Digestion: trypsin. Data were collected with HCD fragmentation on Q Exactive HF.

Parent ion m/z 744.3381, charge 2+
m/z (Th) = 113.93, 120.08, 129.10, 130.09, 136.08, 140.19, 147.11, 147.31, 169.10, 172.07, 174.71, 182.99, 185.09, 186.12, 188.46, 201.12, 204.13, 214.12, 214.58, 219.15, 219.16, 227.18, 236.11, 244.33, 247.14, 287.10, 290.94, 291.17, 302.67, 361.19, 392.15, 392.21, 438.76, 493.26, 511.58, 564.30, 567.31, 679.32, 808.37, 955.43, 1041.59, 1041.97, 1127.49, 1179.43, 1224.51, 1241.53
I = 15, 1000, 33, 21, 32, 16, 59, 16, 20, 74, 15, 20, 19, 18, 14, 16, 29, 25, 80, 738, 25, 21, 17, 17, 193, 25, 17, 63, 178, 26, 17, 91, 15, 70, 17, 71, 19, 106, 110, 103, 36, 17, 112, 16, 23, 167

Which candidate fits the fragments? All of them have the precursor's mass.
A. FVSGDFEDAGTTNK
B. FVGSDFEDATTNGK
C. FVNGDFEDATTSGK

FVNGDFEDATTSGK, choice C.

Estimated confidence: confident, 99%
Fragment ions: 120.08: Imm-F; 219.15: a(2); 247.14: b(2); 1241.53: y(12); 1127.49: y(11); 808.37: y(8); 679.32: y(7); 955.43: y(9); 392.21: y(4); 172.07: NG internal; 564.30: y(6); 493.26: y(5); 291.17: y(3); 147.11: y(1); 129.10: y(1)-H2O; 204.13: y(2); 361.19: b(3); 214.12: VN internal; 287.10: NGD internal; 1224.51: y(12)-NH3; 130.09: y(1)-NH3; 186.12: y(2)-H2O; 392.15: DFE internal